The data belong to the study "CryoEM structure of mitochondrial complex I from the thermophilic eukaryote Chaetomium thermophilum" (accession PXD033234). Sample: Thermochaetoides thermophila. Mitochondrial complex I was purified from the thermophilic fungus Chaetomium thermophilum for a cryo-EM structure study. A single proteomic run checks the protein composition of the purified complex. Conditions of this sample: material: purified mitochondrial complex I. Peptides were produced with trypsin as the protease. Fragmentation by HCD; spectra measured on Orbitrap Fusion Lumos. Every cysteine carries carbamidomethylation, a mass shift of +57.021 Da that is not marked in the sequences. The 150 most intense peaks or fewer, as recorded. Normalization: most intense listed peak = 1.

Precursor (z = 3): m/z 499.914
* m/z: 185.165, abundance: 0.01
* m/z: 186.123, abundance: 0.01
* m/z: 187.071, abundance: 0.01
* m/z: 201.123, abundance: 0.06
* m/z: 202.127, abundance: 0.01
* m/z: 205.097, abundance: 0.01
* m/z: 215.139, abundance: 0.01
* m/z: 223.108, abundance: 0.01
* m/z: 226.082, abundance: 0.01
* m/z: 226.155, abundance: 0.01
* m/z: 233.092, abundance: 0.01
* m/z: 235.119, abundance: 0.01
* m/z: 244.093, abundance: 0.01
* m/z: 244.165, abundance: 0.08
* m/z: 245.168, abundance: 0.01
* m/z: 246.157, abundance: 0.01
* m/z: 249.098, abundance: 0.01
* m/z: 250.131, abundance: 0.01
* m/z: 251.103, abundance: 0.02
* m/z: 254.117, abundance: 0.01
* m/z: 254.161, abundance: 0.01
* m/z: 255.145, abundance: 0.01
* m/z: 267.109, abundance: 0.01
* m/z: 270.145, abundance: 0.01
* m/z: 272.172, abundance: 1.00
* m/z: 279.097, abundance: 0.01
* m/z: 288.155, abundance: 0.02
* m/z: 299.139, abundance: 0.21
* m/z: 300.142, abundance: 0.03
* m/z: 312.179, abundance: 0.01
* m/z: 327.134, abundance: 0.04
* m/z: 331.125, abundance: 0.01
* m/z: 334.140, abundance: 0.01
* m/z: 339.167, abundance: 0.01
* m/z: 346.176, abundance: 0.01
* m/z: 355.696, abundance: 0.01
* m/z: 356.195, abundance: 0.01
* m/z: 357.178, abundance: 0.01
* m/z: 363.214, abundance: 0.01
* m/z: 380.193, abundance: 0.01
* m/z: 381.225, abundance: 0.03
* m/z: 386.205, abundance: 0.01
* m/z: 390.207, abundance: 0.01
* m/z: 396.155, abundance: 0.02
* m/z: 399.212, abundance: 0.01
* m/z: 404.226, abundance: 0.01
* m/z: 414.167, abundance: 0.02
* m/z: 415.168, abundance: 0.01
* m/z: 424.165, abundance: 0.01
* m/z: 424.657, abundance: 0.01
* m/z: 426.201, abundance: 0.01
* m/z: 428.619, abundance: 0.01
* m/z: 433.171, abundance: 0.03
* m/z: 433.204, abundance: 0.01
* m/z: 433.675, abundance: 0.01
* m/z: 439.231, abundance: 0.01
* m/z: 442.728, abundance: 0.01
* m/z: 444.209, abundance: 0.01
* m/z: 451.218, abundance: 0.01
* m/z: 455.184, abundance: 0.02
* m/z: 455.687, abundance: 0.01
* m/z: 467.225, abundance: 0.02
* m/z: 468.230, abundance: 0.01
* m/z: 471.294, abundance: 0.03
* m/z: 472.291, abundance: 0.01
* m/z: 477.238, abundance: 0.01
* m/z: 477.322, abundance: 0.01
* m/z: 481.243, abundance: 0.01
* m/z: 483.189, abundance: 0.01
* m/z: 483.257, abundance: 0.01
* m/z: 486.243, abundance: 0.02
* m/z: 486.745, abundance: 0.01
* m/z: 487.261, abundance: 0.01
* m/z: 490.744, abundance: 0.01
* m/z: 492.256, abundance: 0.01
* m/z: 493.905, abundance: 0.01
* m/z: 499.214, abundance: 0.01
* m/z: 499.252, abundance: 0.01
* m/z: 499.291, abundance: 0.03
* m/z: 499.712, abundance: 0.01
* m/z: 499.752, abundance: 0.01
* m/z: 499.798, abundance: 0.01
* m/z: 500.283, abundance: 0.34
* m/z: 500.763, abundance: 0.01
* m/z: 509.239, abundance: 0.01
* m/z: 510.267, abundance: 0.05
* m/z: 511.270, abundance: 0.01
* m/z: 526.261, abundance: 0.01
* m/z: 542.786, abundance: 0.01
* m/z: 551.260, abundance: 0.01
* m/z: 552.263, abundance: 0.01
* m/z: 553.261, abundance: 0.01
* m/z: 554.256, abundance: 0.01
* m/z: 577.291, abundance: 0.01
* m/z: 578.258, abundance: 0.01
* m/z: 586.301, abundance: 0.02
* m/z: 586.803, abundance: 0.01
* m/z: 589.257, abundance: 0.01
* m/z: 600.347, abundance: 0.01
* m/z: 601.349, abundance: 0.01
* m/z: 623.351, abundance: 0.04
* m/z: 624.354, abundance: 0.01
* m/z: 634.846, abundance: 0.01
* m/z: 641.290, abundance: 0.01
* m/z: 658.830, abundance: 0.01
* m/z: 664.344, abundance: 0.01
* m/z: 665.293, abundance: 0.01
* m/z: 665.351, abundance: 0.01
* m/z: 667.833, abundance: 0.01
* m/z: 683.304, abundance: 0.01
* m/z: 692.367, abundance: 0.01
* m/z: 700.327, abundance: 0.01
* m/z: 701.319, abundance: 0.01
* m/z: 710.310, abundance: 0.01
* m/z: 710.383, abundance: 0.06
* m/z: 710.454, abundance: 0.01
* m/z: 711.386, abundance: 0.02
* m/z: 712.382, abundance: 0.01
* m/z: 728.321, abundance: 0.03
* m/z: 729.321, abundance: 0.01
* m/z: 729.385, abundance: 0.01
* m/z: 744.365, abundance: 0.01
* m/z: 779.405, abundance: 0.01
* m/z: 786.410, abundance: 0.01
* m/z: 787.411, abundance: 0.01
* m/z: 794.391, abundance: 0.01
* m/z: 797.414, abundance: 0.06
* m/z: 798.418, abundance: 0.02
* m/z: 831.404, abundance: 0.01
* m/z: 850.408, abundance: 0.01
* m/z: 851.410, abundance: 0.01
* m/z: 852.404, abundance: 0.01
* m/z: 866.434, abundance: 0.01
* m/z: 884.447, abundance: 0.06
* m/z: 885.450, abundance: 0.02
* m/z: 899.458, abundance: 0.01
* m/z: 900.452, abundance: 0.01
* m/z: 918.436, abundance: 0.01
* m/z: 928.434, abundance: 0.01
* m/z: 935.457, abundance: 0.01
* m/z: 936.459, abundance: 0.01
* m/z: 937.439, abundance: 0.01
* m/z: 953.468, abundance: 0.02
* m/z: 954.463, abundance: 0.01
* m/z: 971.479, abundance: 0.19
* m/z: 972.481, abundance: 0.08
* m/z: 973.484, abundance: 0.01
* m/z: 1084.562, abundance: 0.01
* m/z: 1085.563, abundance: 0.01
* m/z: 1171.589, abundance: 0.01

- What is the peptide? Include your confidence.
  YYSISSSSLEHPK
Estimated probability: 99%
Alternatives: none

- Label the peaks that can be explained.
    201.12 internal-SI
  202.13 internal-SI 13C
  223.11 internal-YS-CO
  226.16 y2-H2O
  233.09 internal-YS-H2O
  235.12 internal-HP
  244.17 y2
  245.17 y2 13C
  249.10 internal-EH-H2O
  251.10 internal-YS
  267.11 internal-EH
  270.15 internal-SIS-H2O
  288.16 internal-SIS
  299.14 a2
  300.14 a2 13C
  312.18 y5^2+
  327.13 b2
  355.70 y6^2+
  356.20 y6^2+ 13C
  363.21 y3-H2O
  380.19 internal-LEH
  381.23 y3
  390.21 y7-H2O^2+
  396.16 b3-H2O
  399.21 y7^2+
  414.17 b3
  415.17 b3 13C
  442.73 y8^2+
  451.22 internal-YSIS
  467.23 internal-SLEH
  468.23 internal-SLEH 13C
  477.24 y9-H2O^2+
  486.24 y9^2+
  486.75 y9^2+ 13C
  492.26 y4-H2O
  493.91 precursor-H2O^3+
  509.24 b4-H2O
  510.27 y4
  511.27 y4 13C
  542.79 y10^2+
  577.29 y11-H2O^2+
  586.30 y11^2+
  586.80 y11^2+ 13C
  623.35 y5
  624.35 y5 13C
  658.83 y12-H2O^2+
  667.83 y12^2+
  683.30 b6-H2O
  692.37 y6-H2O
  701.32 b6
  710.38 y6
  711.39 y6 13C
  779.41 y7-H2O
  797.41 y7
  798.42 y7 13C
  866.43 y8-H2O
  884.45 y8
  885.45 y8 13C
  953.47 y9-H2O
  954.46 y9-H2O 13C
  971.48 y9
  972.48 y9 13C
  973.48 y9 13C2
  1084.56 y10
  1085.56 y10 13C
  1171.59 y11